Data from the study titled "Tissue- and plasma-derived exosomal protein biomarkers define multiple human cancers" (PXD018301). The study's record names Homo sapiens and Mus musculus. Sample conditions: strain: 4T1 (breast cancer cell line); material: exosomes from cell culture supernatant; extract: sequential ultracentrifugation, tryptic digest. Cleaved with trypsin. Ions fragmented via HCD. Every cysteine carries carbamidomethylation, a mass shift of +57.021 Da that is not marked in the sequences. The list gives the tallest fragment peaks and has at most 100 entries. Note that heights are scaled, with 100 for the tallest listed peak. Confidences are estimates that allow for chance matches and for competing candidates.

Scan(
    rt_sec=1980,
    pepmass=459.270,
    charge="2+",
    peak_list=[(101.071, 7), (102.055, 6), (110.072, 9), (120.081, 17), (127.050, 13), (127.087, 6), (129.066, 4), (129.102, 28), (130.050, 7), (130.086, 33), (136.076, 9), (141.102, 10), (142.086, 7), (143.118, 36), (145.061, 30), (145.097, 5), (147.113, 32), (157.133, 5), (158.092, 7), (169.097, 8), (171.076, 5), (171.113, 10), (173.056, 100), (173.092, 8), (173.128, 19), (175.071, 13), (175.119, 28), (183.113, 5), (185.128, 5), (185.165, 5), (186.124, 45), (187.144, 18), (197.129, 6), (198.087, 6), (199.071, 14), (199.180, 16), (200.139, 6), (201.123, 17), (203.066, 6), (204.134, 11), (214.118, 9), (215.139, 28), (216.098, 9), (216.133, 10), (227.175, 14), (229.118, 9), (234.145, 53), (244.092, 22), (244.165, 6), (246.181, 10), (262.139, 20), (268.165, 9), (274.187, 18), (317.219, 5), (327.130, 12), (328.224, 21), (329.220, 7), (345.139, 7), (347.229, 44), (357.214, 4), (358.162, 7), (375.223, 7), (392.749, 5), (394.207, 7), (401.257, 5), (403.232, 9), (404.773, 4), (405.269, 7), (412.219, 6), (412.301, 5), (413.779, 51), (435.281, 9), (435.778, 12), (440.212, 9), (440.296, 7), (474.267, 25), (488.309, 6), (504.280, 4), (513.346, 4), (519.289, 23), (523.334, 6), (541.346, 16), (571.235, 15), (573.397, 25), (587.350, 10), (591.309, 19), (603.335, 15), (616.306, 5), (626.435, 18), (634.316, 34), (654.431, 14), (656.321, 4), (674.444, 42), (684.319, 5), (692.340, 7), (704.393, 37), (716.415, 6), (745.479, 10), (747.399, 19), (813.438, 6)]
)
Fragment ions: y1 = 147.113 | y2 = 234.145 | y3 = 347.229 | y5 = 573.397 | y6 = 674.444 | y7 = 745.479 | b2 = 173.056 | b3 = 244.092 | b4 = 345.139 | y1-H2O = 129.102 | y1-NH3 = 130.086 | y2-H2O = 216.133 | y3-H2O = 329.220 | y8-H2O²⁺ = 392.749 | b4-H2O = 327.130 | b5-H2O = 440.212 | a2 = 145.061 | a3 = 216.098 | int TLI = 328.224
Top hit: DGATLILSK (prob. 99%)
Calculated monoisotopic mass: 916.5229 Da | Residues the ladder does not order: D1-G2